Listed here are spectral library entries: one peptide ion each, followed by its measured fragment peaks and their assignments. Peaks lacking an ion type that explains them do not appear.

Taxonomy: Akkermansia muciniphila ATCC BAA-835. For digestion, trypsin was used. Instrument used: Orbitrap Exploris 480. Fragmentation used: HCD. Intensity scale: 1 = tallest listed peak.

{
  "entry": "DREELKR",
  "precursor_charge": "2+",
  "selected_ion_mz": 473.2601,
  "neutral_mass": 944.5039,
  "moz": [112.087,175.119,255.108,272.135,407.232,415.746,416.301,464.252,464.747,502.223,513.196,530.223,545.334,643.307,656.372,674.386,754.369,771.400],
  "ab": [0.03,0.51,0.06,0.05,0.13,1.00,0.06,0.20,0.75,0.02,0.03,0.11,0.05,0.07,0.11,0.14,0.02,0.44],
  "ann": ["imm. R-17","y1","b2-17","b2","y6-17(2+)","y6(2+)","y3","precursor-18(2+)","precursor-17(2+)","a4","b4-17","b4","y4","b5","y5-18","y5","b6-17","b6"]
}
Conf.: 99%